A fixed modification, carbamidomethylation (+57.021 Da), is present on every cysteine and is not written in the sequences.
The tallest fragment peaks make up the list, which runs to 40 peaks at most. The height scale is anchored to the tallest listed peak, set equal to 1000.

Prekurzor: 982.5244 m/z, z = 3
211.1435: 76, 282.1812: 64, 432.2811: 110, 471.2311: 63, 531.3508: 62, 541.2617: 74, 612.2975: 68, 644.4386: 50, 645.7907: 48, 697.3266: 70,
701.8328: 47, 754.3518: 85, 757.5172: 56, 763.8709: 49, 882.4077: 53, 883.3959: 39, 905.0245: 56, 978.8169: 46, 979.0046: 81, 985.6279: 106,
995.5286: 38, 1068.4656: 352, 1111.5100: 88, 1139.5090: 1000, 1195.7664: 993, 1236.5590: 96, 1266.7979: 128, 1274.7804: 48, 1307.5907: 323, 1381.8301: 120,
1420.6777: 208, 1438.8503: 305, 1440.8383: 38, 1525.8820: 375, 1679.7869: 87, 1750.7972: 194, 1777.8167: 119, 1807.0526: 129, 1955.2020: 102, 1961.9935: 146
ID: NAERPEGQGEAPALSGDAPLEVLLVTLAK 0.99
Modified residues: none
Monoisotopic mass: 2944.5506 Da
Explained intensity: 85%
Bonds covered: 18 of 28
Measured neutral mass: 2944.551 Da
Assignments:
y4 432.2811
y5 531.3508
y6 644.4386
y7 757.5172
y9 985.6279
y11 1195.7664
y12 1266.7979
y13 1381.8301
y14 1438.8503
y15 1525.8820
y18 1807.0526
b4 471.2311
b6 697.3266
b7 754.3518
b8 882.4077
b10 1068.4656
b11 1139.5090
b12 1236.5590
b13 1307.5907
b14 1420.6777
b18 1750.7972
b13-NH3²⁺ 645.7907
b14-H2O²⁺ 701.8328
a11 1111.5100
internal PL 211.1435
internal PAL 282.1812
internal PALSGD 541.2617

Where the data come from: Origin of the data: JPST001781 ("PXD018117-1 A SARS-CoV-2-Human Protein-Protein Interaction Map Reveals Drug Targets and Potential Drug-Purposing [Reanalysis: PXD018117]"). Enzyme: trypsin. Instrument = Q Exactive Plus.